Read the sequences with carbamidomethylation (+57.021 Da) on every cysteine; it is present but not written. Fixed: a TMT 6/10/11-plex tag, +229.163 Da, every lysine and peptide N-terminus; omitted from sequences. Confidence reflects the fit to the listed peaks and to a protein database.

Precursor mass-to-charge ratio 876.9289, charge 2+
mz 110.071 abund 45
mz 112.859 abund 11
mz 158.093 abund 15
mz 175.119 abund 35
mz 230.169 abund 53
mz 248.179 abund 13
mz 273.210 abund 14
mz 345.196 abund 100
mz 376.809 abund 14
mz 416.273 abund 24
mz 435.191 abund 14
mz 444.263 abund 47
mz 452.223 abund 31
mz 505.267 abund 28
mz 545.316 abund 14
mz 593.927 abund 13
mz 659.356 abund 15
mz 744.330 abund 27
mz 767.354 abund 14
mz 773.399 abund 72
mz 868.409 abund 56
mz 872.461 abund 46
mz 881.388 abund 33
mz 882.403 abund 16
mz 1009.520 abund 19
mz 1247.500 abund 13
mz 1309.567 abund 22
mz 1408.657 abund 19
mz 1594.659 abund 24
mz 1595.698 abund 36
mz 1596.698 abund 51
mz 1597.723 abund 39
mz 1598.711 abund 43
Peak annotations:
* 175.119 = y1+
* 452.223 = y3+
* 744.330 = y5+
* 881.388 = y6+
* 1408.657 = y11+
* 345.196 = b1+
* 444.263 = b2+
* 545.316 = b3+
* 659.356 = b4+
* 773.399 = b5+
* 872.461 = b6+
* 1009.520 = b7+
* 505.267 = b7++
* 158.093 = y1-NH3+
* 435.191 = y3-NH3+
* 416.273 = a2+
* 868.409 = p-NH3++
* 110.071 = imm H
* 230.169 = cleaved tag
Rank 1: DVTNNVHYENYR, confident, 99%
PTMs: only the fixed ones; Molecular formula: C73[13C]4H114N21[15N]O25; Calculated mass: 1751.8430 Da; Explained intensity: 68%; Bonds covered: 9 of 11; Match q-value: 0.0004; Neutral mass: 1751.843 Da

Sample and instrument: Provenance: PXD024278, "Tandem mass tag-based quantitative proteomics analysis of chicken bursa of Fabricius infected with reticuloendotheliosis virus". The sample material stems from Gallus gallus. Recorded for this sample: strain: specific-pathogen-free chicken; material: bursa of Fabricius; fraction: 5. The proteins had been digested by trypsin. Acquisition details: instrument Q Exactive Plus, fragmentation HCD.